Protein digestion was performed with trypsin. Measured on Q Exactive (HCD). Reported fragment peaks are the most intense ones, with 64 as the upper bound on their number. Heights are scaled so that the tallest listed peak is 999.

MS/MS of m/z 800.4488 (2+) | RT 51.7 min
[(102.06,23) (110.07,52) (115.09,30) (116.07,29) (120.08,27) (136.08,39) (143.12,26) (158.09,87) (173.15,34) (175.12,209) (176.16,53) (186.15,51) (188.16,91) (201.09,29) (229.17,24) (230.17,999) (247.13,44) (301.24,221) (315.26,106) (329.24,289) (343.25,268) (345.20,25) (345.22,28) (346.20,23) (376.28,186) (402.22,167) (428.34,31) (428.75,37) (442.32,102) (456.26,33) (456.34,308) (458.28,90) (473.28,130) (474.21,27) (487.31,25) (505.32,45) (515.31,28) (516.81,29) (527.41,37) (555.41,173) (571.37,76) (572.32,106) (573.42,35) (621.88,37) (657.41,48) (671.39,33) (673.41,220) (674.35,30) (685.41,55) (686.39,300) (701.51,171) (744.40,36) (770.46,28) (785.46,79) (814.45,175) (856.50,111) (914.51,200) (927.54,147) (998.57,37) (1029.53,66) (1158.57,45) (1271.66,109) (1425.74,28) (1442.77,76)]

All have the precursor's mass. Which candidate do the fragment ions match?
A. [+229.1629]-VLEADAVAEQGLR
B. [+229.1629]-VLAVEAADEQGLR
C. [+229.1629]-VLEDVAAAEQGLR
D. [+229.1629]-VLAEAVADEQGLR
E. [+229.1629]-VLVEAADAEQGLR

Candidate C. Totals of matched b and y ions: 11 for A, 8 for B, 16 for C, 8 for D and 9 for E.

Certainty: very high, 99%
Interpreted peaks: {"y1": 175.12, "y3": 345.22, "y4": 473.28, "y7": 744.40, "y9": 914.51, "y10": 1029.53, "y11": 1158.57, "y12": 1271.66, "b1": 329.24, "b2": 442.32, "b3": 571.37, "b4": 686.39, "b5": 785.46, "b6": 856.50, "b7": 927.54, "b8": 998.57, "y1-NH3": 158.09, "y4-NH3": 456.26, "a1": 301.24, "E immonium": 102.06, "whole tag": 230.17}